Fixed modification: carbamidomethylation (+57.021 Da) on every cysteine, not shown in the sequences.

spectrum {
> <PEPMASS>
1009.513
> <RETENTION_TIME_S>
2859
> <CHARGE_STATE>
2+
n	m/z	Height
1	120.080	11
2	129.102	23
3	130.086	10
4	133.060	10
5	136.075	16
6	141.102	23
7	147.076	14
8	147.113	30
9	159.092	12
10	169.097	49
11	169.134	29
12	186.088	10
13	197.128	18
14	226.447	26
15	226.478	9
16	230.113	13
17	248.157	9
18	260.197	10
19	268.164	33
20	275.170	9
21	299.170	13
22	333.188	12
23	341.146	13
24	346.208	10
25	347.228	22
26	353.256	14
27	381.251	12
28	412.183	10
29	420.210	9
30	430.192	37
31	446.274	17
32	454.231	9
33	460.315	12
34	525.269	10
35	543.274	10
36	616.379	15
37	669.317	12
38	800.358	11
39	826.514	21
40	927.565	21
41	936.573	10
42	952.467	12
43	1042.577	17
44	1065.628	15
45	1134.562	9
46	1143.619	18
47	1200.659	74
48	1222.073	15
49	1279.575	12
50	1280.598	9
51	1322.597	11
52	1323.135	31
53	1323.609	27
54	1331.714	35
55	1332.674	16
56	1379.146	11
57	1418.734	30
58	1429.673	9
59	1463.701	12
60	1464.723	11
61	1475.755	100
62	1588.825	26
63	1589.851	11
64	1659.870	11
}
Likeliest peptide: TGAEALGSMGTDTPIAVLSAR [confident]
Formula: C84H144N24O31S
Monoisotopic mass: 2017.0150 Da
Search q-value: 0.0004
Precursor neutral mass: 2017.011 Da
Residues whose order the peaks leave open: T1-A3, P14-I15, A16-V17, S19-R21
Fragment ions: 230.113 b3 | 333.188 y3 | 341.146 b4-H2O | 381.251 internal PIAV | 412.183 b5-H2O | 430.192 b5 | 446.274 y4 | 525.269 b6-H2O | 543.274 b6 | 616.379 y6 | 669.317 b8-H2O | 800.358 b9-H2O | 826.514 y8 | 927.565 y9 | 1042.577 y10 | 1143.619 y11 | 1200.659 y12 | 1331.714 y13 | 1418.734 y14 | 1475.755 y15 | 1588.825 y16 | 1659.870 y17

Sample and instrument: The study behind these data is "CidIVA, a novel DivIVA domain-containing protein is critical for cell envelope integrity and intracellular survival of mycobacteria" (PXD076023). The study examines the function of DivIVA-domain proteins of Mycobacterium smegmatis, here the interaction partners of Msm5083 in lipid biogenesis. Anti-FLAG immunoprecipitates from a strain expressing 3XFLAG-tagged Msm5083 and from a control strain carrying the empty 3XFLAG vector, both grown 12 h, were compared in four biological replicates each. The sample: organism: Mycobacterium smegmatis; material: cell lysate immunoprecipitate; treatment: anti-FLAG pull-down; time: 12 h growth. The sample was digested using trypsin. Instrument and fragmentation method: orbitrap, HCD.